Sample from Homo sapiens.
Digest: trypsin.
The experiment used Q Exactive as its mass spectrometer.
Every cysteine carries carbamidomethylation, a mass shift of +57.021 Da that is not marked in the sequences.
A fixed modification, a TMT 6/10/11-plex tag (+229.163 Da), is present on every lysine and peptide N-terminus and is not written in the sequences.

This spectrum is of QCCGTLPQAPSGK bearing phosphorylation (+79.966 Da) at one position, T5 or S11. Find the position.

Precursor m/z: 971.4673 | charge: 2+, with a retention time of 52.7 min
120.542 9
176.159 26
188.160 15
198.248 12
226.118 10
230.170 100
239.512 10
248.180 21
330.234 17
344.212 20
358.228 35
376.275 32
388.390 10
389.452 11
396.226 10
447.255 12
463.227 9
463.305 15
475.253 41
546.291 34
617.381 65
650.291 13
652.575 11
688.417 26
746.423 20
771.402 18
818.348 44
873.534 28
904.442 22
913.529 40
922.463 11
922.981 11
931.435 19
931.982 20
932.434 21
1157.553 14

Take y4 at 617.381, y5 at 688.417 and y7 at 913.529: this evidence fits T5 and not S11. Position of the modification: T5. Written out: QCCGT(ph)LPQAPSGK.

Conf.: 98%
Peaks accounted for: {"230.170": "intact tag", "617.381": "y4", "818.348": "b5-H3PO4", "913.529": "y7", "358.228": "b1", "376.275": "y1", "688.417": "y5", "932.434": "b6-H3PO4 13C", "931.435": "b6-H3PO4", "330.234": "a1", "650.291": "a3"}